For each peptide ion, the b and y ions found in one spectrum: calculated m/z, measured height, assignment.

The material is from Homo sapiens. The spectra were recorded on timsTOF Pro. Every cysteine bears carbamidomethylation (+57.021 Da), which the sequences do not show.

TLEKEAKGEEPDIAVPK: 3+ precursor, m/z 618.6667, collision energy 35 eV
244.1656 (100)(y2) 370.2211 (51)(y7 2+) 493.7613 (86)(b9 2+) 527.3552 (17)(y5) 601.3192 (54)(b5)
664.3224 (68)(b12 2+) 820.4305 (90)(y15 2+) 1115.5579 (43)(b10)

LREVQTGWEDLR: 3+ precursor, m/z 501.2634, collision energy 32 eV
399.2350 (64)(b3) 403.2299 (65)(y3) 498.3035 (100)(b4) 532.2725 (57)(y4) 552.2776 (83)(y9 2+)
626.3621 (65)(b5) 718.3519 (33)(y5) 775.3734 (38)(y6) 784.4312 (53)(b7)

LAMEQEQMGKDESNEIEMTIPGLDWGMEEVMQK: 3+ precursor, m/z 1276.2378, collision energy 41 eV
406.2119 (46)(y3) 634.3229 (69)(y5) 760.3496 (64)(y13 2+) 917.4033 (72)(b16 2+) 951.4274 (69)(y8)
961.4117 (51)(b8) 997.4570 (96)(y17 2+) 1097.9686 (63)(b19 2+) 1146.5282 (49)(b10) 1154.5107 (100)(b20 2+)
1288.0898 (96)(b23 2+) 1438.6429 (30)(b25 2+) 1519.6920 (40)(y13)

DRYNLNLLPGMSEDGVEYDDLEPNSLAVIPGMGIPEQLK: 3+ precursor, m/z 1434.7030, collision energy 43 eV
614.3508 (37)(y5) 727.4349 (48)(y6) 1002.5367 (20)(b8) 1003.5532 (100)(y19 2+) 1069.5710 (17)(y10)
1281.7235 (44)(y12) 1617.2690 (62)(b29 2+)

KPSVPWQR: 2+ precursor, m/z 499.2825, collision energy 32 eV
226.1550 (73)(b2) 412.2554 (55)(b4) 489.2568 (94)(y3) 586.3096 (34)(y4) 685.3780 (100)(y5)
772.4100 (87)(y6) 869.4628 (43)(y7)

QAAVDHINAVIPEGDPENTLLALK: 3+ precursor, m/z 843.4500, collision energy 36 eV
425.2143 (37)(b8 2+) 460.7329 (31)(b9 2+) 499.7977 (47)(y9 2+) 510.2671 (46)(b10 2+) 658.4498 (32)(y6)
698.8696 (100)(y13 2+) 708.3675 (44)(b14 2+) 735.3784 (49)(b7) 755.4116 (35)(y14 2+) 920.4584 (3)(b9)
998.5881 (19)(y9) 1019.5269 (28)(b10) 1113.6150 (9)(y10) 1132.6110 (22)(b11) 1299.6791 (4)(y12)
1396.7318 (17)(y13) 1509.8159 (18)(y14)

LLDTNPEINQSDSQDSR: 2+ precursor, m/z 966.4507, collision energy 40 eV
377.1779 (50)(y3) 443.2500 (95)(b4) 557.2930 (70)(b5) 592.2686 (88)(y5) 707.2955 (23)(y6)
783.3883 (100)(b7) 794.3275 (65)(y7) 896.4724 (47)(b8) 1036.4290 (87)(y9) 1149.5131 (80)(y10)
1340.6328 (72)(b12) 1375.6084 (48)(y12) 1489.6514 (62)(y13)

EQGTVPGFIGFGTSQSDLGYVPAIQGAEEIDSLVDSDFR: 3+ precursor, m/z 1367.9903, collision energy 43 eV
322.1874 (79)(y2) 515.2460 (19)(b5) 524.2463 (72)(y4) 639.2733 (100)(y5) 669.3203 (70)(b7)
738.3417 (83)(y6) 840.8892 (77)(y15 2+) 851.4258 (52)(y7) 929.4727 (34)(b9) 938.4578 (49)(y8)
981.4762 (77)(y18 2+) 1031.0104 (63)(y19 2+) 1053.4847 (90)(y9) 1112.5420 (45)(y20 2+) 1133.5626 (17)(b11)
1141.0527 (71)(y21 2+) 1295.6113 (43)(y11) 1424.6539 (28)(y12)

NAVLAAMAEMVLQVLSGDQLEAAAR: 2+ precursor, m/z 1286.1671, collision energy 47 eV
317.1932 (53)(y3) 388.2303 (53)(y4) 540.3140 (100)(b6) 671.3545 (65)(b7) 758.4155 (17)(y7)
930.4639 (64)(y9) 1002.4747 (59)(b10) 1017.4960 (40)(y10) 1101.5431 (34)(b11) 1130.5801 (61)(y11)
1214.6272 (36)(b12) 1229.6484 (17)(y12) 1357.7070 (68)(y13)

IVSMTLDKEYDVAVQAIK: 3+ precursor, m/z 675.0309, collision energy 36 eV
300.1918 (43)(b3) 315.2027 (54)(y6 2+) 459.2926 (74)(y4) 532.2800 (14)(b5) 558.3610 (9)(y5)
629.3981 (60)(y6) 689.8643 (67)(y12 2+) 728.4665 (17)(y7) 746.4063 (100)(y13 2+) 796.9302 (46)(y14 2+)
843.4935 (41)(y8) 905.9664 (60)(y16 2+) 955.5006 (71)(y17 2+) 1006.5568 (43)(y9) 1135.5994 (70)(y10)
1263.6943 (70)(y11)